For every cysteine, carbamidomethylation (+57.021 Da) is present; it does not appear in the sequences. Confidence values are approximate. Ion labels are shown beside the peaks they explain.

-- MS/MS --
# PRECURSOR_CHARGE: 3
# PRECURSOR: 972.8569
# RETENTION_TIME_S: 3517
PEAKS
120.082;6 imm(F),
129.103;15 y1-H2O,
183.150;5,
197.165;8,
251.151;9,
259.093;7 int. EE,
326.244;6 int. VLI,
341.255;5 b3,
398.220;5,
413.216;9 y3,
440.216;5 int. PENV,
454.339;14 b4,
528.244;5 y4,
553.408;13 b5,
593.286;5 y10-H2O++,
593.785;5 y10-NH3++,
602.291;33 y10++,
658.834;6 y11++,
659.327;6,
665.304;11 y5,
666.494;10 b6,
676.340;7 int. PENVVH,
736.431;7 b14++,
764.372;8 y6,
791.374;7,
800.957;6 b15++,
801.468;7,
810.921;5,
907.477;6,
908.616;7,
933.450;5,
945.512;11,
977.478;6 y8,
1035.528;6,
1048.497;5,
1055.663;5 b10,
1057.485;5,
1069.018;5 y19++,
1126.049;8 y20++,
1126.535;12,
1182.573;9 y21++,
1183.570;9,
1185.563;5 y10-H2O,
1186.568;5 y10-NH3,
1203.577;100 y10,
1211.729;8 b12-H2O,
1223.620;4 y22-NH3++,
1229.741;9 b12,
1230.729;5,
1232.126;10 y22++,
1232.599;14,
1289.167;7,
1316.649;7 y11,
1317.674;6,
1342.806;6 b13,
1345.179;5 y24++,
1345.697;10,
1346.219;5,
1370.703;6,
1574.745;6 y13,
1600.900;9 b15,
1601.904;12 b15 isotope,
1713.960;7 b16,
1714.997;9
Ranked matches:
* KVLIVLNGAFSSIEEIPENVVHDHEK	0.99
Mods: none
Matched intensity: 69%
Cleavages seen: 17 of 25
Protein: Carbohydrate sulfotransferase 10 (CHST10, O43529)
Protein positions: 136-161
Protein's organism: Homo sapiens
Stretches of unproven order: K1-V2, G8-F10, P17-E18, N19-V20, H24-K26

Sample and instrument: Species of origin: Homo sapiens. Cleaved with trypsin. Fragmentation mode: HCD.